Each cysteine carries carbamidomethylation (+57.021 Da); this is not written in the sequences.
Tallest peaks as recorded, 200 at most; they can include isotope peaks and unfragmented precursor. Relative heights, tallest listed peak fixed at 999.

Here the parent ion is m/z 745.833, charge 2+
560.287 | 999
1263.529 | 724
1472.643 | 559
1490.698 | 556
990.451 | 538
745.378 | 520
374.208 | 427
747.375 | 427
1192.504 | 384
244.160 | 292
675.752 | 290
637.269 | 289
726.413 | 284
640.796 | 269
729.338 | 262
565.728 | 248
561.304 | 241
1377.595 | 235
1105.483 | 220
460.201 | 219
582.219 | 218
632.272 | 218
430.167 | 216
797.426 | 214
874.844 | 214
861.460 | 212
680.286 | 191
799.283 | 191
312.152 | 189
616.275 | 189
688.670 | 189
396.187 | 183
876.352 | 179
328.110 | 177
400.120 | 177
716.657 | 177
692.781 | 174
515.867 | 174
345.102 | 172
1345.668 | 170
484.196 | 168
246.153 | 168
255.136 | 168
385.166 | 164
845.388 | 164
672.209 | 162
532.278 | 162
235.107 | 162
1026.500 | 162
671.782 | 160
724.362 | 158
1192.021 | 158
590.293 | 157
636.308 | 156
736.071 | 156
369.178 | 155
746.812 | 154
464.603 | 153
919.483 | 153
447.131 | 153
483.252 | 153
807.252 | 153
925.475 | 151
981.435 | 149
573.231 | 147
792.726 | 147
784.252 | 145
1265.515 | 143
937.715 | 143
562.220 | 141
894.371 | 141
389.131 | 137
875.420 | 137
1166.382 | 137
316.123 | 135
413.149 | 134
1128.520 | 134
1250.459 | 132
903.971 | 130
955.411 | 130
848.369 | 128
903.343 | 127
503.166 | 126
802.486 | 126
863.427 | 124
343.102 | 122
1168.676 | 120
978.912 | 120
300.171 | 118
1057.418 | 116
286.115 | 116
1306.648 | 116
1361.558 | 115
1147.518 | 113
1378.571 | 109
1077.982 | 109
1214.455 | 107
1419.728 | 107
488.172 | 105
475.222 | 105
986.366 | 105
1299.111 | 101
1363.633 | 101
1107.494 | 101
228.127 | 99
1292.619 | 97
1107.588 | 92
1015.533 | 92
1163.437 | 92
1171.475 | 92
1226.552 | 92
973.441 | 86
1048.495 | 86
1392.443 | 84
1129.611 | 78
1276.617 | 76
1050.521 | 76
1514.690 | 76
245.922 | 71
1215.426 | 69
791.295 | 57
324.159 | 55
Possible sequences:
1) INASDDEWWQAR, 0.99
PTMs: none; Elemental formula: C65H91N19O22; Calculated monoisotopic mass: 1489.6586 Da; Cleavages seen: 9 of 11; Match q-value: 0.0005; Measured neutral mass: 1489.651 Da; Cleavage: one end was not made by the enzyme
Peak identities: 246.153 is y2, 374.208 is y3, 560.287 is y4, 875.420 is y6, 990.451 is y7, 1105.483 is y8, 1192.504 is y9, 1263.529 is y10, 632.272 is y10^2, 1377.595 is y11, 729.338 is y5-NH3, 680.286 is y11-H2O^2, 369.178 is b4-NH3, 484.196 is b5-NH3, 389.131 is internal ASDD

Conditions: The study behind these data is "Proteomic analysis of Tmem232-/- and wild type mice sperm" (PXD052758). Taxonomy: Mus musculus. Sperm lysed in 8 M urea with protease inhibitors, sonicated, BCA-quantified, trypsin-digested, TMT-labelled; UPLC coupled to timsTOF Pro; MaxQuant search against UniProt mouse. Recorded for this sample: material: sperm from caudal epididymis; time: 8 weeks old; multiplexed genotypes: Tmem232 knockout and wild type. The sample was digested using trypsin. The instrument used was timsTOF Pro. Peaks come from MaxQuant's processed lists, in which most multiply charged fragments are given as 1+.